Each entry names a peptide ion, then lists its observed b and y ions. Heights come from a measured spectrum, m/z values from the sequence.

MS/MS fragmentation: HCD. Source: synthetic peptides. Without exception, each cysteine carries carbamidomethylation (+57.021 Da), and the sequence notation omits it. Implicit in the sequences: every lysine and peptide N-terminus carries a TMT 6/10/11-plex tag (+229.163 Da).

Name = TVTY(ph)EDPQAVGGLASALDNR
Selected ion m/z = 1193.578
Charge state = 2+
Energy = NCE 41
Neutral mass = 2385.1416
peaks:
175.119  25 = y1
289.162  100 = y2
331.218  45 = b1
404.189  8 = y3
430.286  28 = b2
531.334  19 = b3
588.310  5 = y5
675.342  5 = y6
746.379  5 = y7
774.364  6 = b4
903.406  5 = b5
916.485  5 = y9
973.506  14 = y10
1018.433  35 = b6
1072.575  8 = y11
1368.723  51 = y14
//

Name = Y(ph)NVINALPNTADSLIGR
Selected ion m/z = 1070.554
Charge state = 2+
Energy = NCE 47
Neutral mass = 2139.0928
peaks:
175.119  41 = y1
232.140  17 = y2
345.224  11 = y3
458.309  7 = y4
473.200  51 = b1
545.341  76 = y5
587.243  100 = b2
660.367  5 = y6
686.311  44 = b3
731.405  5 = y7
799.395  15 = b4
832.452  3 = y8
834.457  3 = y16 2+
913.438  28 = b5
984.475  12 = b6
1043.548  7 = y10
1097.559  1 = b7
1156.632  2 = y11
1227.669  2 = y12
1341.712  2 = y13
1454.796  2 = y14
//

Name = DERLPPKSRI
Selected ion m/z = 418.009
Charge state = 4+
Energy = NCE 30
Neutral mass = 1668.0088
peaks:
315.674  4 = b3 2+
345.197  47 = b1
399.266  6 = y8 3+
415.276  3 = y5 2+
432.268  3 = b7 3+
442.280  100 = y9 3+
463.803  10 = y6 2+
520.345  3 = y7 2+
//

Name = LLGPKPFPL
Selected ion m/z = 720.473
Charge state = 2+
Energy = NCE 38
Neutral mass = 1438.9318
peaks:
229.155  48 = y2
343.254  59 = b1
376.223  3 = y3
456.338  36 = b2
473.276  4 = y4
484.339  70 = b5 2+
513.360  23 = b3
532.865  9 = b6 2+
606.399  100 = b7 2+
610.413  2 = b4
654.926  2 = b8 2+
830.534  3 = y5
927.586  9 = y6
967.670  8 = b5
984.608  18 = y7
1097.692  11 = y8
1211.792  6 = b7
//

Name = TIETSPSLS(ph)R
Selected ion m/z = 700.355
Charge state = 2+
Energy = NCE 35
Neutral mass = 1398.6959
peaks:
175.119  70 = y1
331.218  90 = b1
444.302  48 = b2
573.345  79 = b3
674.392  50 = b4
761.424  100 = b5
945.509  38 = b7
//

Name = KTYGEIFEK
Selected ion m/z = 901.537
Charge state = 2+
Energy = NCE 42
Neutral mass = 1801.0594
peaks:
376.276  100 = y1
505.318  32 = y2
519.305  19 = b5 2+
587.428  78 = b1
652.387  29 = y3
688.476  23 = b2
765.471  12 = y4
851.539  14 = b3
908.561  19 = b4
951.535  13 = y6
1037.603  52 = b5
1114.598  9 = y7
1150.687  9 = b6
1215.646  9 = y8
//

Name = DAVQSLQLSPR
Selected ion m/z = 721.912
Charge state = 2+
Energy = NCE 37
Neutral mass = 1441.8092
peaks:
175.119  25 = y1
272.172  43 = y2
345.197  100 = b1
359.204  23 = y3
416.234  80 = b2
472.288  14 = y4
514.298  4 = y9 2+
515.303  70 = b3
600.346  15 = y5
643.361  62 = b4
730.393  79 = b5
800.462  32 = y7
843.477  48 = b6
928.521  47 = y8
971.536  63 = b7
1027.589  31 = y9
1084.620  17 = b8
1098.627  82 = y10
1171.652  13 = b9
//

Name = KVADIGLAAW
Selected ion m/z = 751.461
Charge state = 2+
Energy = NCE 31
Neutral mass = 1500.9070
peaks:
205.097  15 = y1
276.134  10 = y2
347.171  1 = y3
493.326  10 = b5 2+
521.837  52 = b6 2+
578.379  70 = b7 2+
587.428  4 = b1
613.897  100 = b8 2+
649.416  45 = b9 2+
686.497  2 = b2
757.534  2 = b3
872.561  9 = b4
985.645  3 = b5
1042.666  6 = b6
1155.750  6 = b7
1226.787  5 = b8
1297.824  2 = b9
//